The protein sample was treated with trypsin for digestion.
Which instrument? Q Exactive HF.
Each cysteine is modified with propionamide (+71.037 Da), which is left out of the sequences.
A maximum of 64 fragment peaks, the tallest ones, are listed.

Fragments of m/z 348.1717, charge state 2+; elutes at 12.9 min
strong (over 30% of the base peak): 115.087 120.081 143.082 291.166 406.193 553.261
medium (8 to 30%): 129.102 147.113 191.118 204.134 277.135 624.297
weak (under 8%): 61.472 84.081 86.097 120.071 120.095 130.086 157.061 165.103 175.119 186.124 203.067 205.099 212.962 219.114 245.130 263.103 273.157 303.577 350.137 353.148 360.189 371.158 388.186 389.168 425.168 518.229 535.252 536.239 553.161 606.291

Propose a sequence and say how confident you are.
AAFN[Deamidated]SGK [99%]

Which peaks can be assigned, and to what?
m/z 84.081: immonium K-NH3
m/z 115.087: a2
m/z 120.081: immonium F
m/z 129.102: y1-H2O
m/z 130.086: y1-NH3
m/z 143.082: b2
m/z 147.113: y1
m/z 186.124: y2-H2O
m/z 191.118: int. AF-CO
m/z 203.067: int. N[Deamidated]S
m/z 204.134: y2
m/z 219.114: int. AF
m/z 263.103: int. FN[Deamidated]
m/z 273.157: y3-H2O
m/z 277.135: y5²⁺
m/z 291.166: y3
m/z 350.137: int. FN[Deamidated]S
m/z 388.186: y4-H2O
m/z 389.168: y4-NH3
m/z 406.193: y4
m/z 535.252: y5-H2O
m/z 536.239: y5-NH3
m/z 553.261: y5
m/z 606.291: y6-H2O
m/z 624.297: y6

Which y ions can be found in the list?
y1, y2, y3, y4, y5 and y6.

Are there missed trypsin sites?
Missed cleavages: none.

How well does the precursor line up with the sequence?
A theoretical m/z of 348.1716 puts the error at +0.3 ppm.

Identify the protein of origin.
Glyceraldehyde-3-phosphate dehydrogenase (GAPDH, P10096), residues 19 to 25; number of other genes with the same peptide: 2.